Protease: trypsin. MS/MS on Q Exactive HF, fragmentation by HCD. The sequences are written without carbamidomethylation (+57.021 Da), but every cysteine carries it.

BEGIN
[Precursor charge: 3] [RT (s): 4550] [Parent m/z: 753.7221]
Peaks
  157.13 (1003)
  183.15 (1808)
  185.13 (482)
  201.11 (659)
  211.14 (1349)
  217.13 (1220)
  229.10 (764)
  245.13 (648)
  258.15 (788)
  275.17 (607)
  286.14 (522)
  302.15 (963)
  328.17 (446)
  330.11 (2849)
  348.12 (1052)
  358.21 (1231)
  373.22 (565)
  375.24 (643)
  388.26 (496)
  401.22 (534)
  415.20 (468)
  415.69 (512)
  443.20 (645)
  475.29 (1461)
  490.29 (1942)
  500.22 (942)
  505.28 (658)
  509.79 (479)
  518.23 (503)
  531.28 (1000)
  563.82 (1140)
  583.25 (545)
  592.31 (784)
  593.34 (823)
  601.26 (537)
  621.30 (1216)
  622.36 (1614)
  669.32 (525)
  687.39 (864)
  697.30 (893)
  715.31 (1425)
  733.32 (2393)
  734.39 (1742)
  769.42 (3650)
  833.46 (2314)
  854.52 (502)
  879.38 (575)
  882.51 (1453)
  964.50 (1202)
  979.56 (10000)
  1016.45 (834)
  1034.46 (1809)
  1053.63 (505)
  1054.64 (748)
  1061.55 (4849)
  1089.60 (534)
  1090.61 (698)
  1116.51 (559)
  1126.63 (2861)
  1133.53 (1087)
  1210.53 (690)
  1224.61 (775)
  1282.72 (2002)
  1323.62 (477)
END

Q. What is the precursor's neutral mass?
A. Taking the proton mass 1.00728 off the m/z and then multiplying by 3 gives 2258.144 Da.

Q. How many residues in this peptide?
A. Its length is 20 residues.

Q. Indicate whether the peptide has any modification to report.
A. Affirmative: oxidation on M3.

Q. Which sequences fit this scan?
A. EAM[Oxidation]LGTNPFGVFPIFFSIQK
Assignment confidence: secure, 99%

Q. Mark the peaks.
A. 183.15 is int(PI-CO); 211.14 is int(PI); 217.13 is int(PF-CO); 245.13 is int(PF); 258.15 is y2-NH3; 275.17 is y2; 302.15 is int(PFG); 330.11 is b3-H2O; 348.12 is b3; 358.21 is int(FPI); 388.26 is y3; 401.22 is int(PFGV); 443.20 is b4-H2O; 475.29 is y4; 490.29 is y8^2; 500.22 is b5-H2O; 505.28 is int(FPIF); 518.23 is b5; 563.82 is y9^2; 592.31 is int(PIFFS); 601.26 is b6-H2O; 622.36 is y5; 669.32 is b7-CH4SO; 715.31 is b7-H2O; 733.32 is b7; 769.42 is y6; 882.51 is y7; 979.56 is y8; 1016.45 is b10-H2O; 1034.46 is b10; 1116.51 is b11-NH3; 1126.63 is y9; 1133.53 is b11; 1282.72 is y11
Probably co-isolated: ALSAEVFTFAYPMVLMDVTR, charge 3, m/z 754.38; its peaks: 185.13 is b2; 375.24 is y3; 621.30 is y5; 734.39 is y6; 833.46 is y7; 964.50 is y8; 1061.55 is y9; 1224.61 is y10